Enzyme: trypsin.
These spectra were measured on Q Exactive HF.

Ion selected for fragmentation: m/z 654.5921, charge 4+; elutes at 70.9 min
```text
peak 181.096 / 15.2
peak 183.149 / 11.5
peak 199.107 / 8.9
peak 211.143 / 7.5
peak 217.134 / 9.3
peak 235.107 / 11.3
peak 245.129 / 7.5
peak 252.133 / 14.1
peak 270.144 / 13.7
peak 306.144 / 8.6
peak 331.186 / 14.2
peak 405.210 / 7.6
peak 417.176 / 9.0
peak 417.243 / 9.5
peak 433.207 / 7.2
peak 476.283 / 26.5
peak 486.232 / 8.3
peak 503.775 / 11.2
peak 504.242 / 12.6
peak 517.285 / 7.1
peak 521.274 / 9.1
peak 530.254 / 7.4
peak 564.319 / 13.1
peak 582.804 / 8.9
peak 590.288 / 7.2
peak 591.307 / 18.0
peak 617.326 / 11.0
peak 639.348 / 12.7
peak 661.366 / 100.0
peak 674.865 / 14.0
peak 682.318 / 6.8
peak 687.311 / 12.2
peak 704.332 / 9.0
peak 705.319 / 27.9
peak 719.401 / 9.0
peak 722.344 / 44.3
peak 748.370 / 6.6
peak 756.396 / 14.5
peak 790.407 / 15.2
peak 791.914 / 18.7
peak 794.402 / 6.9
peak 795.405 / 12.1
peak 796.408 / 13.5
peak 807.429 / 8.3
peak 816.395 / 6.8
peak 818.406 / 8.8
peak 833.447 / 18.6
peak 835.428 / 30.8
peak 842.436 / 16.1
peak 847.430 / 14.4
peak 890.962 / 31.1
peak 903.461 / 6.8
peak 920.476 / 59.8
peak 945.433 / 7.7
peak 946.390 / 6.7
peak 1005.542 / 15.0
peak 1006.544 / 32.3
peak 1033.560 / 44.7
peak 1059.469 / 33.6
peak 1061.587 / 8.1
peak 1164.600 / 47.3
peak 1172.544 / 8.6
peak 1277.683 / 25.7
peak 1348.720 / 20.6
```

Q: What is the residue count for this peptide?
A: 23 residues long.

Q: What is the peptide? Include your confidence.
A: KYTQSNIPTAYALMLSNKDSITR - 99%

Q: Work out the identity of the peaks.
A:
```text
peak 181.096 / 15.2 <internal-PT-H2O>
peak 183.149 / 11.5 <internal-IP-CO>
peak 199.107 / 8.9 <internal-PT>
peak 211.143 / 7.5 <internal-IP>
peak 217.134 / 9.3 <internal-LM-CO>
peak 235.107 / 11.3 <internal-AY>
peak 245.129 / 7.5 <internal-LM>
peak 252.133 / 14.1 <b4-H2O^2+>
peak 270.144 / 13.7 <internal-PTA>
peak 306.144 / 8.6 <internal-AYA>
peak 331.186 / 14.2 <unassigned>
peak 405.210 / 7.6 <unassigned>
peak 417.176 / 9.0 <unassigned>
peak 417.243 / 9.5 <unassigned>
peak 433.207 / 7.2 <internal-PTAY>
peak 476.283 / 26.5 <y4>
peak 486.232 / 8.3 <unassigned>
peak 503.775 / 11.2 <unassigned>
peak 504.242 / 12.6 <b4-NH3>
peak 517.285 / 7.1 <y9^2+>
peak 521.274 / 9.1 <b4>
peak 530.254 / 7.4 <unassigned>
peak 564.319 / 13.1 <unassigned>
peak 582.804 / 8.9 <y10^2+>
peak 590.288 / 7.2 <b5-H2O>
peak 591.307 / 18.0 <y5>
peak 617.326 / 11.0 <internal-PTAYAL>
peak 639.348 / 12.7 <y11^2+>
peak 661.366 / 100.0 <unassigned>
peak 674.865 / 14.0 <y12^2+>
peak 682.318 / 6.8 <unassigned>
peak 687.311 / 12.2 <unassigned>
peak 704.332 / 9.0 <b6-H2O>
peak 705.319 / 27.9 <b6-NH3>
peak 719.401 / 9.0 <y6>
peak 722.344 / 44.3 <b6>
peak 748.370 / 6.6 <unassigned>
peak 756.396 / 14.5 <y13^2+>
peak 790.407 / 15.2 <unassigned>
peak 791.914 / 18.7 <unassigned>
peak 794.402 / 6.9 <unassigned>
peak 795.405 / 12.1 <unassigned>
peak 796.408 / 13.5 <unassigned>
peak 807.429 / 8.3 <a7>
peak 816.395 / 6.8 <unassigned>
peak 818.406 / 8.8 <b7-NH3>
peak 833.447 / 18.6 <y7>
peak 835.428 / 30.8 <b7>
peak 842.436 / 16.1 <y15^2+>
peak 847.430 / 14.4 <unassigned>
peak 890.962 / 31.1 <y16^2+>
peak 903.461 / 6.8 <unassigned>
peak 920.476 / 59.8 <y8>
peak 945.433 / 7.7 <unassigned>
peak 946.390 / 6.7 <unassigned>
peak 1005.542 / 15.0 <unassigned>
peak 1006.544 / 32.3 <unassigned>
peak 1033.560 / 44.7 <y9>
peak 1059.469 / 33.6 <unassigned>
peak 1061.587 / 8.1 <unassigned>
peak 1164.600 / 47.3 <y10>
peak 1172.544 / 8.6 <unassigned>
peak 1277.683 / 25.7 <y11>
peak 1348.720 / 20.6 <y12>
```
Likely co-fragmented peptide: LSSVHYEENLEPFIER, charge 3, m/z 654.66; its peaks: 417.24 (y3), 661.37 (y5), 790.41 (y6), 945.43 (b8), 1059.47 (b9)